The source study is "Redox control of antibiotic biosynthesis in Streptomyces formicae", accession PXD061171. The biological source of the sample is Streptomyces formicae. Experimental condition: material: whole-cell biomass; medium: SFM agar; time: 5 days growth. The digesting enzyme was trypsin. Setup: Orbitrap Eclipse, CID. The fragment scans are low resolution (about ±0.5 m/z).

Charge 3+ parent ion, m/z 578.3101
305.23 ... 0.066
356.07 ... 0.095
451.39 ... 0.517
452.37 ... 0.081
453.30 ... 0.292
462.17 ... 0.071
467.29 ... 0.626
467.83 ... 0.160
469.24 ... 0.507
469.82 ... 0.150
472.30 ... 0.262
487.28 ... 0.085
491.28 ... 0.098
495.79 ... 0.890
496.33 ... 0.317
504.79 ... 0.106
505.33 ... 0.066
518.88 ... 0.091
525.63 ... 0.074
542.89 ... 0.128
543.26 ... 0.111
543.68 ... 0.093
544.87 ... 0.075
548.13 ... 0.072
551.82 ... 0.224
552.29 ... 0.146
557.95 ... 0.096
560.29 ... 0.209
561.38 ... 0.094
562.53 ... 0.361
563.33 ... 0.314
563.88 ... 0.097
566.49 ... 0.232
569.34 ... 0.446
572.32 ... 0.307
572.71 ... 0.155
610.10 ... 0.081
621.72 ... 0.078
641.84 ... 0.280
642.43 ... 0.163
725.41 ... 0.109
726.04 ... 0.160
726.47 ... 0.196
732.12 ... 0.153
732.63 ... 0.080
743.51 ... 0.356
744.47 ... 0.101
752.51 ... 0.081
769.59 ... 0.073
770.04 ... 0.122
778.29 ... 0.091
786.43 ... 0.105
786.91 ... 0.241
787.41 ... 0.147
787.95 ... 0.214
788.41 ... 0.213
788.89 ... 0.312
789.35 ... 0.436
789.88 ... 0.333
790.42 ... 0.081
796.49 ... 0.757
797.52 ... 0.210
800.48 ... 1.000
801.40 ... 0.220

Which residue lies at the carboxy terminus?
Lysine, K.

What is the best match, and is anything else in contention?
#1 (tmtpro)-GEFSAHGYEK(tmtpro) 99%

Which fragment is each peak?
mz,ion
451.39,y1
743.51,y3
800.48,y4
469.24,y5++
504.79,y6++
621.72,y8++
491.28,b2
725.41,b4
796.49,b5
467.29,b6++
495.79,b7++
641.84,b9++
572.32,p-H2O+++
452.37,y1 13C
744.47,y3 13C
797.52,b5 13C
801.40,y4 13C

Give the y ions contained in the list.
y1, y3, y4, y5, y6 and y8.

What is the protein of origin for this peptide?
Transcriptional regulator, TetR family (KY5_4515, A0A291QDJ6), residues 31 to 40.